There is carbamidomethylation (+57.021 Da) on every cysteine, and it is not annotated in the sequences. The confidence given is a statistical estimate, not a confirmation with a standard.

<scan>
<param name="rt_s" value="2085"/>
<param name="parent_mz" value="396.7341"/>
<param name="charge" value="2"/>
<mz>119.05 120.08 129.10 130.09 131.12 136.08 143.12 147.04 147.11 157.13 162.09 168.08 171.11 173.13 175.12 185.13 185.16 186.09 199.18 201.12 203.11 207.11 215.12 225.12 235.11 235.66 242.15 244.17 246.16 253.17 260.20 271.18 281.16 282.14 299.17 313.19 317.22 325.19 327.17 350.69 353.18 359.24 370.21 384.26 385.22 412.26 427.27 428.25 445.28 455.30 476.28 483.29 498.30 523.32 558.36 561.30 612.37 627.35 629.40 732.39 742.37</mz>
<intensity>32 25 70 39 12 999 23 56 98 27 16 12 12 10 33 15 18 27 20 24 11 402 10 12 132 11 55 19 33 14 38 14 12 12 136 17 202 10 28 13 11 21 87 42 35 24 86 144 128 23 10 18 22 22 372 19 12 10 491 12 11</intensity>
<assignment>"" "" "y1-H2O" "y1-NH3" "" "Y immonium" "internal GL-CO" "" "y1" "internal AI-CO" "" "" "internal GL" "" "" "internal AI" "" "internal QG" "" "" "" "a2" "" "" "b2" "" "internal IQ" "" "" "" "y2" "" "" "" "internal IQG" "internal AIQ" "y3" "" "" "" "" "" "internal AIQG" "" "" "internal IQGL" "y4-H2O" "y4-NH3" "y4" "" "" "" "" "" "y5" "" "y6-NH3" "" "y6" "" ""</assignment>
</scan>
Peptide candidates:
1. YAIQGLK, confident, 99%
Modified residues: none; Elemental formula: C37H61N9O10; Calculated monoisotopic mass: 791.4541 Da; Share of listed intensity explained: 84%; Bond coverage: 6 of 6; Residues whose order the peaks leave open: none

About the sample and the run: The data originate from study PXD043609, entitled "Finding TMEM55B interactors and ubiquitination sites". This sample is of Homo sapiens origin. The sample: strain: U2OS; material: cells; genotype: overexpression of TMEM55B-GFP; extract: GFP immunoprecipitation, gel bands. The peptides come from proteins digested with trypsin. Tandem mass spectra were obtained on Orbitrap Fusion Lumos by means of HCD fragmentation.